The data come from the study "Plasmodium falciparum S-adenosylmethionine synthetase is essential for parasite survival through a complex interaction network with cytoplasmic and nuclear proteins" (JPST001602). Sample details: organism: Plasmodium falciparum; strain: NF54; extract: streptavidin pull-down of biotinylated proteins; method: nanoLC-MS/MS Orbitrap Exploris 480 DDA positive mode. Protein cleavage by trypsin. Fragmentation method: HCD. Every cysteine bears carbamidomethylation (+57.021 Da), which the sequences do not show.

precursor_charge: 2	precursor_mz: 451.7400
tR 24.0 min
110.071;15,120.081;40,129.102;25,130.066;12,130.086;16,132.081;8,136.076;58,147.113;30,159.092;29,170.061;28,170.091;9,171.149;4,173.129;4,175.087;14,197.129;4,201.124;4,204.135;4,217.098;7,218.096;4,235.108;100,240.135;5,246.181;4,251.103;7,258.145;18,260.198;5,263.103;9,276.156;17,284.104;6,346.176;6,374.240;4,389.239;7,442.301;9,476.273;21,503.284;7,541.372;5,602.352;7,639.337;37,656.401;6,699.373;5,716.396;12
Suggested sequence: WNVENIK
Match confidence: 99%
PTMs: none | Calculated monoisotopic mass: 901.4658 Da | Error: -0.4 ppm | Matched intensity: 24% | Cleavages seen: 6 of 6 | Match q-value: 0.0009 | Neutral mass: 901.465 Da | Residues the ladder does not order: none
Fragment annotation: y1 147.113, imm. W 159.092, y1-H2O 129.102, y1-NH3 130.086, y6 716.396, y5 602.352, y4 503.284, b2-NH3 284.104, y2 260.198, y6-NH3 699.373, y3 374.240